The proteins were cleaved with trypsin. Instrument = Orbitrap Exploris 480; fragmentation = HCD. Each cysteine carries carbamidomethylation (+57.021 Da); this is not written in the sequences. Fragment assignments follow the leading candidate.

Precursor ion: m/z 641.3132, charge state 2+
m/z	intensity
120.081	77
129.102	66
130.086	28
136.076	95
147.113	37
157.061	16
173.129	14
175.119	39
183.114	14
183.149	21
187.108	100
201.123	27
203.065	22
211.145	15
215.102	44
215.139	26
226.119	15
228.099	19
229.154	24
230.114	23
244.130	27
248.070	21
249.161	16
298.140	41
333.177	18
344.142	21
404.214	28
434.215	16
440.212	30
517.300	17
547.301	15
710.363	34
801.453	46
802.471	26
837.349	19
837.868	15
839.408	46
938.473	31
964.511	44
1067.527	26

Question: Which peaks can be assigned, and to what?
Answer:
ion	m/z
y1	175.119
y3	434.215
y4	547.301
y5	710.363
y6	839.408
y7	938.473
y8	1067.527
b2	215.102
b3	344.142
a2	187.108
imm(Y)	136.076

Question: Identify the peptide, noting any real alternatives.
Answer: DVEVEYLMQR (confidence 0.99)

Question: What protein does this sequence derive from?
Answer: Chorismate mutase (ARO7, A0ABP0C9A2, Sporothrix eucalyptigena), residues 275 to 284; it is shared, with other genes numbering 1.

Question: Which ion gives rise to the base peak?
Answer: Assignment for m/z 187.108: a2, i.e. the first 2 residues (DV), charge 1+, minus CO.

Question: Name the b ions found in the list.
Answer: b2 and b3.